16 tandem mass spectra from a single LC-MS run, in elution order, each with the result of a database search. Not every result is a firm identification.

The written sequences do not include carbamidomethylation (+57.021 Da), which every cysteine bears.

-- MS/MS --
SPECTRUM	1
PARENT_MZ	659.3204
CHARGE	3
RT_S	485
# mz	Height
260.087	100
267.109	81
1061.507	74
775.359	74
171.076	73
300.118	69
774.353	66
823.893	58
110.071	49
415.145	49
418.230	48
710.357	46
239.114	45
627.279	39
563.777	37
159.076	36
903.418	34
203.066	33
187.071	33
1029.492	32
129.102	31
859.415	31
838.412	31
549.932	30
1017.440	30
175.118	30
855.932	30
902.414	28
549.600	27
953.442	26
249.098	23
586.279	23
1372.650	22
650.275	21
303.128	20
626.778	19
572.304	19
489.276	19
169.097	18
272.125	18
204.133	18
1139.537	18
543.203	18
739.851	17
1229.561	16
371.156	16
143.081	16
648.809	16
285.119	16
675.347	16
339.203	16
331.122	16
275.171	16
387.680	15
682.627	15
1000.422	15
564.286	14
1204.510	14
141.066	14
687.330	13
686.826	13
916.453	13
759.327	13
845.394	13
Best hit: GEPGAVGQPGPP(ox)GPSGEEGKR
Posterior probability: 0.40
What each peak is:
y1 +R: 175.118
y4 +EGK: 489.276
y9: 916.453
y10 +P(ox): 1029.492
y11^2 +P: 563.777
b2 +GE: 187.071
a2: 159.076

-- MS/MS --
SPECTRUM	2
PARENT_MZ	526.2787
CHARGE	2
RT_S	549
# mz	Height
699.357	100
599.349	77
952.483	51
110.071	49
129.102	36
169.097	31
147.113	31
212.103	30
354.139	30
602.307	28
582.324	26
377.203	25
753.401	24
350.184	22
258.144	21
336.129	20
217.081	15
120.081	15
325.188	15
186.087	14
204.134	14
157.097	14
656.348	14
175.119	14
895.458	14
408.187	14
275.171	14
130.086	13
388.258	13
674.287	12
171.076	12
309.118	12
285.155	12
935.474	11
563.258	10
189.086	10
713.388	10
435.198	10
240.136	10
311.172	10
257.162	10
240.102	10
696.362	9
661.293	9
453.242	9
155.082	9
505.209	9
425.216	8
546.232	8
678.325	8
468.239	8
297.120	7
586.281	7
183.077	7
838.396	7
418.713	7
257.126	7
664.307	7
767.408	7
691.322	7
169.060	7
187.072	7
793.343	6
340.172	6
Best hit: VGQAN(-nh3)PNLQK
Posterior probability: 0.65
What each peak is:
y1 +K: 147.113
y2 +Q: 275.171
y3 +L: 388.258
y5 +PN: 599.349
y6 +N(-nh3): 696.362
y7 +A: 767.408
y8 +Q: 895.458
y9 +G: 952.483
b2 +VG: 157.097
b3 +Q: 285.155
b7: 664.307
y1-NH3: 130.086
y2-NH3: 258.144
y5-NH3: 582.324
y6-NH3^2: 340.172
b5-H2O: 435.198
a2: 129.102
a3: 257.162
internal GQA: 257.126
internal QAN(-nh3): 297.120
internal N(-nh3)PN: 309.118
internal PNL: 325.188
internal GQAN(-nh3): 354.139
internal PNLQ: 453.242

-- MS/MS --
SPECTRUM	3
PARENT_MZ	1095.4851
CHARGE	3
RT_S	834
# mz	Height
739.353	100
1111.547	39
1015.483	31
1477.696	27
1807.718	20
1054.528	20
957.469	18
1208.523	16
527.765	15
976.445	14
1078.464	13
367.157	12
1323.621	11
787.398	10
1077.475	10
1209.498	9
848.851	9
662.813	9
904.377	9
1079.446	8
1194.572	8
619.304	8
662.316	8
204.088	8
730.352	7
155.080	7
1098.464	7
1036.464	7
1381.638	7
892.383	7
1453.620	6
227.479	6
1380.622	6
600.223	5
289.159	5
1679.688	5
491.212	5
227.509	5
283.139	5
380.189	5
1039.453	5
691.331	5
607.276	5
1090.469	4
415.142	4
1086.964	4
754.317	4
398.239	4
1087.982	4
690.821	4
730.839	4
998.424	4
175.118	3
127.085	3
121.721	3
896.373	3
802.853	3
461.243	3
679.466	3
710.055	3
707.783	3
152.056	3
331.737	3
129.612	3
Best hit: unassigned

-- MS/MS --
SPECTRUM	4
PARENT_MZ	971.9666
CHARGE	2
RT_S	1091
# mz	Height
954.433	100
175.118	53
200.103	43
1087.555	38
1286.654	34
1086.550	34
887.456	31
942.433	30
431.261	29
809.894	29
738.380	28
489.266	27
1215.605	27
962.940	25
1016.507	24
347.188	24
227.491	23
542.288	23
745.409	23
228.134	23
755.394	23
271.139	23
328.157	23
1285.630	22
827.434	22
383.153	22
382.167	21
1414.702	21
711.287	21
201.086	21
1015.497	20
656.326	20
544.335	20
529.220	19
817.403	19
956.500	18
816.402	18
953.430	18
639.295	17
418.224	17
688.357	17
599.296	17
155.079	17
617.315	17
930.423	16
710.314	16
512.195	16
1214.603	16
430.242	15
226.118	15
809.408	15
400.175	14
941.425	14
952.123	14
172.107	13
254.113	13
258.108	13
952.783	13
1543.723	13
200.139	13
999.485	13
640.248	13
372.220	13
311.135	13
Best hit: QAAEEQAQAQAQAQAAAEK picked at isotope +1
Posterior probability: 0.90
Calculated mass: 1940.9188 Da; Backbone bonds with an ion: 15 of 18; Protein match: Plectin (PLEC, A0A3Q1MRS3); Order not shown by the fragments: Q1-A2, A17-K19
What each peak is:
y3 +AEK: 347.188
y4 +A: 418.224
y5 +A: 489.266
y6 +Q: 617.315
y7 +A: 688.357
y8 +Q: 816.402
y9 +A: 887.456
y10 +Q: 1015.497
y11 +A: 1086.550
y12 +Q: 1214.603
y13 +A: 1285.630
b2 +QA: 200.103
b3 +A: 271.139
b4 +E: 400.175
b5 +E: 529.220
y12-NH3^2: 599.296
b3-NH3: 254.113
b4-H2O: 382.167
b4-NH3: 383.153
b5-NH3: 512.195
b6-NH3: 640.248
b7-H2O: 710.314
b7-NH3: 711.287
a2: 172.107
prec-NH3^2: 962.940
internal QAQ: 328.157
y8 13C: 817.403
y10 13C: 1016.507
y11 13C: 1087.555
y12 13C: 1215.605

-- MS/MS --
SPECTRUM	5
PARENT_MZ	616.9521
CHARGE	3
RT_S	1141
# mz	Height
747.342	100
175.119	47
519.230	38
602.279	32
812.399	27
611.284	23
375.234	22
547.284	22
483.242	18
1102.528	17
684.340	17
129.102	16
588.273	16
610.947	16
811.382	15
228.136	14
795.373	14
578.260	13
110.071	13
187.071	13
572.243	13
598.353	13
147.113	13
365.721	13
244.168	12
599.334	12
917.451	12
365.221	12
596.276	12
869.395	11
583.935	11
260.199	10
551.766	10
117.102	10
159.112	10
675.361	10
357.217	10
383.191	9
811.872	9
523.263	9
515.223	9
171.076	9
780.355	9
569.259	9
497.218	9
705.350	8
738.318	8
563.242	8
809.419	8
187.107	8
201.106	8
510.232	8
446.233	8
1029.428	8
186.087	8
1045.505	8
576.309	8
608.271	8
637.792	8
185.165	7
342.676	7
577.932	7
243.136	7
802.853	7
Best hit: VQQLQTSVDQHGDSLR with a calcium ion in place of two protons (+37.947 Da) (unlocalised)
Posterior probability: 0.40
What each peak is:
y1 +R: 175.119
y3 +SL: 375.234
y5 +GD: 547.284
y6 +H: 684.340
y6^2: 342.676
y7 +Q: 812.399
y13^2: 747.342
y15^3 +QQ: 583.935
b2 +VQ: 228.136
y3-H2O: 357.217
y7-NH3: 795.373
y13-H2O^2: 738.318
y14-NH3^2: 802.853
prec-H2O^3: 610.947
prec-NH3^3: 611.284
immonium H: 110.071

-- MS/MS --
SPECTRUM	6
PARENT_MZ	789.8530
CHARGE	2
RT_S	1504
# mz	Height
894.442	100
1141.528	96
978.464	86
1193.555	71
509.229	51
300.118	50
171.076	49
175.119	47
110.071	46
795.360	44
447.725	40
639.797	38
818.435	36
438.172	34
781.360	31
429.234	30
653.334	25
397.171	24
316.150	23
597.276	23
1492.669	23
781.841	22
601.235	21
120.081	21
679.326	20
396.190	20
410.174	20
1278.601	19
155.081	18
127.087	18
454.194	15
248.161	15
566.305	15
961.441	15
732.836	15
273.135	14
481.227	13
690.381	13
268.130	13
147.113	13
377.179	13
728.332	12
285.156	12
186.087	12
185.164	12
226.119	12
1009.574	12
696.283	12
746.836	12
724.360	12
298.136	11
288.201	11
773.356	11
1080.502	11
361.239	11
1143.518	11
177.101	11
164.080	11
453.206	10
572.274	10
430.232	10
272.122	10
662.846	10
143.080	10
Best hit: N(deam)GQHYCGASLISDR
Posterior probability: 0.75
Alternative assignments: NGQ(deam)HYCGASLISDR (0.15)
The doubt is over which residue is modified.
Protein match: Transmembrane protease serine (TMPRSS11BNL, A0A3Q1MRJ0)
What each peak is for the leading candidate:
y1 +R: 175.119
y3 +SD: 377.179
y6 +SLI: 690.381
y8 +GA: 818.435
y9 +C: 978.464
y10 +Y: 1141.528
y11^2 +H: 639.797
b4: 438.172
b5 +Y: 601.235
y9-NH3: 961.441
y9-NH3^2: 481.227
internal ISD-H2O: 298.136
internal ISD: 316.150
internal LISD: 429.234
immonium H: 110.071

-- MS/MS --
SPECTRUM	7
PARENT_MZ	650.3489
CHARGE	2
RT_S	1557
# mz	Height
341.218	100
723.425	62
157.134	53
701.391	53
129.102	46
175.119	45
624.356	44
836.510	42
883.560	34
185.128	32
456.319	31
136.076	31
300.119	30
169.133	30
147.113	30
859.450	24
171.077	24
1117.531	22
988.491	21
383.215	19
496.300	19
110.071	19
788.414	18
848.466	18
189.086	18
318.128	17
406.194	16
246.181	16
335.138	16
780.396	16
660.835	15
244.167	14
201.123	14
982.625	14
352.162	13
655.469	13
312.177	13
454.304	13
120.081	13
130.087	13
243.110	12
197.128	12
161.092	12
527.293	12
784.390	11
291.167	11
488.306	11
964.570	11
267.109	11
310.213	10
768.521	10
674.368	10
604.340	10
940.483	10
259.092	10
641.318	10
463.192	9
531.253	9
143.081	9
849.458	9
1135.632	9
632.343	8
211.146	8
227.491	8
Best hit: YGNQLVQLAHR picked at isotope +1
Posterior probability: 0.99
Calculated mass: 1297.6891 Da; Backbone bonds with an ion: 9 of 10; Protein match: DNA replication licensing factor MCM7 (MCM7, Q3ZBH9); Order not shown by the fragments: G2-N3
What each peak is:
y1 +R: 175.119
y2 +H: 312.177
y3 +A: 383.215
y4 +L: 496.300
y5 +Q: 624.356
y6 +V: 723.425
y7 +L: 836.510
y8 +Q: 964.570
y10 +GN: 1135.632
b3 +YGN: 335.138
b4 +Q: 463.192
internal QLV: 341.218
internal LVQL: 454.304
immonium H: 110.071
immonium Y: 136.076

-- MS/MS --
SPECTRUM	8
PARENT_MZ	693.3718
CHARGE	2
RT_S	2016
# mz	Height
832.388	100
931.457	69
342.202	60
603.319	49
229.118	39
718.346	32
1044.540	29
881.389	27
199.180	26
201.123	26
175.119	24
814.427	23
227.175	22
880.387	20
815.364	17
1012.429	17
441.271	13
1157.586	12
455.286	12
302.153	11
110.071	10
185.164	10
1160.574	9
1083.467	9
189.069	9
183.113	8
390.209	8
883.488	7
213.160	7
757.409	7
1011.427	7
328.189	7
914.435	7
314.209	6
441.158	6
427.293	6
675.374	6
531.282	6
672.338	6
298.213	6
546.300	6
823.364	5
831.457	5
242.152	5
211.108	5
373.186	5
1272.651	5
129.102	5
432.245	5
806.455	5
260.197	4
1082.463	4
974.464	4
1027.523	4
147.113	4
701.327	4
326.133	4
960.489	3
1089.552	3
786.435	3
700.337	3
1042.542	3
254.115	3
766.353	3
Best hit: IDILVNN(deam)GGVSQR
Posterior probability: 0.99
Calculated mass: 1384.7310 Da; Backbone bonds with an ion: 10 of 12; Protein match: Dehydrogenase/reductase 7 (DHRS7, A0AAA9SJP4); Order not shown by the fragments: G9-V10, S11-Q12
What each peak is:
y1 +R: 175.119
y3 +SQ: 390.209
y5 +GV: 546.300
y6 +G: 603.319
y7 +N(deam): 718.346
y8 +N: 832.388
y9 +V: 931.457
y10 +L: 1044.540
y12 +DI: 1272.651
b2 +ID: 229.118
b3 +I: 342.202
b4 +L: 455.286
y3-NH3: 373.186
y7-H2O: 700.337
y7-NH3: 701.327
y8-NH3: 815.364
y9-NH3: 914.435
y10-NH3: 1027.523
b2-H2O: 211.108
a2: 201.123
a3: 314.209
a4: 427.293
internal LV-CO: 185.164
internal IL-CO: 199.180
internal LV: 213.160
internal IL: 227.175
internal DILV: 441.271

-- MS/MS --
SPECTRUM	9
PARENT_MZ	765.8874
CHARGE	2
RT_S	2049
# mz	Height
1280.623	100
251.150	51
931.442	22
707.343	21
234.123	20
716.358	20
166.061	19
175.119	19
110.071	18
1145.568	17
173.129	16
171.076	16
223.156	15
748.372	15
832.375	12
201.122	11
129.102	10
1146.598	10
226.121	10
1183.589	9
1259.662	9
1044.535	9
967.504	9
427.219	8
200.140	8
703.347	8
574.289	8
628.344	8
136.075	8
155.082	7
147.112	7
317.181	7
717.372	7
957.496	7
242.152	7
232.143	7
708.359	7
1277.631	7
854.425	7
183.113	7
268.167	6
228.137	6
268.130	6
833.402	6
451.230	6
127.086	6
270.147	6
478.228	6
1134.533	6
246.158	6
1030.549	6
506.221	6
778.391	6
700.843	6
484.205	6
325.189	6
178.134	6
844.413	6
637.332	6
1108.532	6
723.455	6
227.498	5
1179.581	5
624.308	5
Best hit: LHPSELFPYGQSR
Posterior probability: 0.99
Calculated mass: 1529.7627 Da; Backbone bonds with an ion: 6 of 12; Protein match: Nidogen-2 (NID2, A7E306); Order not shown by the fragments: L1-H2, S4-E5, P8-S12
What each peak is:
y1 +R: 175.119
y6: 707.343
y7 +F: 854.425
y8 +L: 967.504
y10 +SE: 1183.589
y11 +P: 1280.623
b2 +LH: 251.150
y12-NH3^2: 700.843
a2: 223.156
internal PSEL: 427.219
internal PSELF: 574.289
immonium H: 110.071
immonium Y: 136.075

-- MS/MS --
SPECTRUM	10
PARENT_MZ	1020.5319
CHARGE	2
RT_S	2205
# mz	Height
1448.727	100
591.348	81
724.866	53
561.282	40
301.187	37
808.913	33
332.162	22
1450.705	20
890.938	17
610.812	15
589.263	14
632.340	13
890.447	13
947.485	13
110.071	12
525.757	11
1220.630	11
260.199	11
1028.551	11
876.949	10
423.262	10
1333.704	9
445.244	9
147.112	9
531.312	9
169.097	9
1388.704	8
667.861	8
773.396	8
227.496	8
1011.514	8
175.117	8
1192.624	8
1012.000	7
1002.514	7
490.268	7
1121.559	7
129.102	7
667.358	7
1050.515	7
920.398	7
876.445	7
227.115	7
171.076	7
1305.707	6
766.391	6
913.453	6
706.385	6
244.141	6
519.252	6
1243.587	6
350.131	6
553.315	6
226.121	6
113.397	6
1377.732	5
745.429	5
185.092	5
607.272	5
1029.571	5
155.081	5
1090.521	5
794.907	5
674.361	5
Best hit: SRPQPAEFHAVLDPAYIK picked at isotope +1
Posterior probability: 0.99
Calculated mass: 2038.0636 Da; Backbone bonds with an ion: 12 of 17; Protein match: Sulfurtransferase (MPST, A0A3Q1M9D2); Order not shown by the fragments: S1-R2, P3-E7
What each peak is:
y1 +K: 147.112
y2 +I: 260.199
y3 +Y: 423.262
y5 +PA: 591.348
y6 +D: 706.385
b2 +SR: 244.141
b7: 766.391
b8 +F: 913.453
b9 +H: 1050.515
b9^2: 525.757
b10 +A: 1121.559
b10^2: 561.282
b11 +V: 1220.630
b11^2: 610.812
b12 +L: 1333.704
b12^2: 667.358
b13 +D: 1448.727
b13^2: 724.866
b14^2 +P: 773.396
b15^2 +A: 808.913
b16^2 +Y: 890.447
y1-H2O: 129.102
b2-NH3: 227.115
a11: 1192.624
a12: 1305.707
prec-NH3^2: 1011.514
internal PA: 169.097
internal PQ: 226.121
internal PAY: 332.162
internal PAYI: 445.244
immonium H: 110.071
b12^2 13C: 667.861

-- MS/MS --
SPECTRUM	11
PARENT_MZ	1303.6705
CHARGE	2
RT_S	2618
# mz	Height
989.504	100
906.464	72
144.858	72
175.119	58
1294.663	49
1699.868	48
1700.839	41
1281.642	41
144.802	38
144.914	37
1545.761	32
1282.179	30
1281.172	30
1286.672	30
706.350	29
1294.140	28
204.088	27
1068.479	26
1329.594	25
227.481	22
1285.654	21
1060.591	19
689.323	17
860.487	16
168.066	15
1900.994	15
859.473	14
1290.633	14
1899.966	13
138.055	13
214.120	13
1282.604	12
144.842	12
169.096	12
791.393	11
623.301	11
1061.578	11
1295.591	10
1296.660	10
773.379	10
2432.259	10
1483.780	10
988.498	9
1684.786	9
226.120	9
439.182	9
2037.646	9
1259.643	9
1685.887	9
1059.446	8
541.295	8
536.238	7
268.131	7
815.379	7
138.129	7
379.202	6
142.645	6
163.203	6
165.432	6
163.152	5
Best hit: VNVTVDYIRPASPATDTVPAFSER picked at isotope +1
Posterior probability: 0.90
Calculated mass: 2604.3184 Da; Backbone bonds with an ion: 10 of 23; Protein match: Staphylococcal nuclease domain-containing protein 1 (SND1, Q863B3); Order not shown by the fragments: V1-N2, V3-D6, I8-R9, P10-A11, P13-A14, T15-D16, T17-V18, P19-E23
What each peak is:
y1 +R: 175.119
y6: 706.350
y8 +TV: 906.464
y12: 1290.633
y13^2 +S: 689.323
y15 +PA: 1545.761
y15^2: 773.379
y18^2 +YIR: 989.504
b2 +VN: 214.120
b7: 791.393
b9 +IR: 1060.591
b14: 1483.780
b16 +TD: 1699.868
b18 +TV: 1899.966
prec-H2O^2: 1294.140
prec-NH3^2: 1294.663
internal PA: 169.096

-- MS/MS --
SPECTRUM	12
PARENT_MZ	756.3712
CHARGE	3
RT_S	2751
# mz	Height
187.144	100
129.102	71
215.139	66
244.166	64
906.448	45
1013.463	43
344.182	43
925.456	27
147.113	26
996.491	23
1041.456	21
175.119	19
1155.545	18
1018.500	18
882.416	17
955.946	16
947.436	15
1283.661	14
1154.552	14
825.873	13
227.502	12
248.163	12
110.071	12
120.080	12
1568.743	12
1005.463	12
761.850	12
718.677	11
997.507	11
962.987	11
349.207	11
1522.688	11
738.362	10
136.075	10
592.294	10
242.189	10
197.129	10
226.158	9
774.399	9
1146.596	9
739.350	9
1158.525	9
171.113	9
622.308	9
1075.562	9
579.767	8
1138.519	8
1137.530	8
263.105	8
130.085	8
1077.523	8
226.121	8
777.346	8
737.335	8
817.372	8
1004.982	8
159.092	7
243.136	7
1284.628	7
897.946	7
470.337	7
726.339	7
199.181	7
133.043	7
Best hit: unknown

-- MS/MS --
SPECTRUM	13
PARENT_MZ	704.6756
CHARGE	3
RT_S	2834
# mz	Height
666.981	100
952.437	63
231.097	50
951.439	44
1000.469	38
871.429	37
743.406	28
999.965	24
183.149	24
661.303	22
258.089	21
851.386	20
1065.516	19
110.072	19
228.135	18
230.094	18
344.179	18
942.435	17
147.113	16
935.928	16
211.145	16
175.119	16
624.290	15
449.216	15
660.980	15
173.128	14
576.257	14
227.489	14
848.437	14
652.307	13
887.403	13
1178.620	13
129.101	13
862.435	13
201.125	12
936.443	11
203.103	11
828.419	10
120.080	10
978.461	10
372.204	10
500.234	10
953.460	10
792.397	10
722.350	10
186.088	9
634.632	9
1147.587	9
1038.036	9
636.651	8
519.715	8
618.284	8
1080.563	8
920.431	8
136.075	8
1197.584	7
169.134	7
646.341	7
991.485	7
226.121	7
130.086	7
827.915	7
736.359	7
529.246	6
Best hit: IPCSALLKDDITQAVACAK, carrying a calcium ion in place of two protons (+37.947 Da) at an undetermined site
Posterior probability: 0.90
What each peak is:
y1 +K: 147.113
y4 +ACA: 449.216
y8: 848.437
y14^2: 792.397
y15^2 +A: 827.915
y16^2 +S: 871.429
y17^2 +C: 951.439
y17^3: 634.632
y18^2 +P: 999.965
y18^3: 666.981
b2 +IP: 211.145
b5 +CSA: 529.246
b10^2: 576.257
y1-H2O: 129.101
y1-NH3: 130.086
y2-NH3: 201.125
y16-H2O^2: 862.435
y17-H2O^2: 942.435
b11-NH3^2: 624.290
a2: 183.149
y15^2 13C: 828.419
y18^2 13C: 1000.469

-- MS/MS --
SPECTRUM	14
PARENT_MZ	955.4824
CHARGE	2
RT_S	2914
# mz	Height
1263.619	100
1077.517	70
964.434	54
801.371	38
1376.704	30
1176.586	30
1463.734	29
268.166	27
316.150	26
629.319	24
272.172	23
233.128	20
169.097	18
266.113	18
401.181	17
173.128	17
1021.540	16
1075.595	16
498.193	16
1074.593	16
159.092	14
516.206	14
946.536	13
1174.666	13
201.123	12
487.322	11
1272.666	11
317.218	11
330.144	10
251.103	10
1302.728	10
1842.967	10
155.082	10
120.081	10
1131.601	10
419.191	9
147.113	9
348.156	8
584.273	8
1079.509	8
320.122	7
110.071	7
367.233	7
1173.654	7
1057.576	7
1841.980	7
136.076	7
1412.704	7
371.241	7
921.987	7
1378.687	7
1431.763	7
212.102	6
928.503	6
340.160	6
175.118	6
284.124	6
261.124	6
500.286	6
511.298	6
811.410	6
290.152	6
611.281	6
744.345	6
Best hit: SLDYEQVQ(deam)SMQLGIAVK
Posterior probability: 0.65
Alternative assignments: SLDYEQ(deam)VQSMQLGIAVK (0.30)
The doubt is over which residue is modified.
Protein match: Desmoglein 3 (DSG3, E1BM91)
What each peak is for the leading candidate:
y1 +K: 147.113
y3 +AV: 317.218
y5 +GI: 487.322
y9: 946.536
y10 +Q(deam): 1075.595
y11 +V: 1174.666
y12 +Q: 1302.728
y13 +E: 1431.763
b2 +SL: 201.123
b3 +D: 316.150
b8: 964.434
y10-H2O: 1057.576
a2: 173.128
immonium Y: 136.076

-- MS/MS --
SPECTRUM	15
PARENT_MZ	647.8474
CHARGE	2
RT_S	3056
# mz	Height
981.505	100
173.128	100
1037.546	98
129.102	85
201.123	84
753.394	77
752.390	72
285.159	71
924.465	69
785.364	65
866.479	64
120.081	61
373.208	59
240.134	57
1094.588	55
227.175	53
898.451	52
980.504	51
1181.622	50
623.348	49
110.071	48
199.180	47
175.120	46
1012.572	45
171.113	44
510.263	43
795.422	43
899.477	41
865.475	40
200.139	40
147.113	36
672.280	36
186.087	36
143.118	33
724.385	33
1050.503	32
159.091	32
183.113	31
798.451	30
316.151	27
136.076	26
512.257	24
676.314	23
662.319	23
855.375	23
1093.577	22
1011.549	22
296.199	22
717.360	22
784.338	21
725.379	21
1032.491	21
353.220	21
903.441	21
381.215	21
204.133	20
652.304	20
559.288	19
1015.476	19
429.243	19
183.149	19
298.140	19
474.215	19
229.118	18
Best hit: EKLEATINELI and a sodium ion in place of a proton (+21.982 Da), position not fixed by the fragments
Posterior probability: 0.90
Protein match: Thioredoxin (TXN, O97680)
What each peak is:
y4: 510.263
y5 +I: 623.348
y6 +T: 724.385
y7 +A: 795.422
y8 +E: 924.465
y9 +L: 1037.546
b8: 899.477
b9 +E(na): 1050.503
y2-H2O: 227.175
b2-H2O: 240.134
b3-H2O: 353.220
b9-H2O: 1032.491

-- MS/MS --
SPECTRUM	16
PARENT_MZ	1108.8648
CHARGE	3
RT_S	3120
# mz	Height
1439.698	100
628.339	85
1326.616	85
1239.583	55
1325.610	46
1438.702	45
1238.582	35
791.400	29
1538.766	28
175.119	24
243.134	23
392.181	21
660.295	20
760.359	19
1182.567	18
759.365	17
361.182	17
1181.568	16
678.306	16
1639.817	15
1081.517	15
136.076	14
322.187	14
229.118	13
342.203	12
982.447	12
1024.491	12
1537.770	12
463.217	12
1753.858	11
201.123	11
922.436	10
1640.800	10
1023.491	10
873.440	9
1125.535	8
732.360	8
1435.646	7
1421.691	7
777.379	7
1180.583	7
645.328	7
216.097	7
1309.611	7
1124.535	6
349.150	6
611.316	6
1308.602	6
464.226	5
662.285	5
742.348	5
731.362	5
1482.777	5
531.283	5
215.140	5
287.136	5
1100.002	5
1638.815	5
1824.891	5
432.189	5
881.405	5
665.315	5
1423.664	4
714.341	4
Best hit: LEVLGCPVSPVHSYYAQNEVVTTDDLDFR picked at isotope +1
Posterior probability: 0.85
Calculated mass: 3322.5816 Da; Backbone bonds with an ion: 12 of 28; Order not shown by the fragments: L1-E2, L4-C6, P7-Y14, Y15-Q17, T23-D27
What each peak is:
y1 +R: 175.119
y2 +F: 322.187
y7: 881.405
y8 +T: 982.447
y9 +V: 1081.517
y10 +V: 1180.583
y11 +E: 1309.611
y12 +N: 1423.664
y23^2: 1326.616
b2 +LE: 243.134
b3 +V: 342.203
b14: 1538.766
a2: 215.140
immonium Y: 136.076

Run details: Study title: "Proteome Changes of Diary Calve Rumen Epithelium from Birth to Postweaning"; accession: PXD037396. Biological source: Bos taurus. The sample: strain: Holstein; material: rumen epithelium. The peptides result from digestion with trypsin. The peptide ions were fragmented by HCD; the mass spectrometer was Q Exactive HF.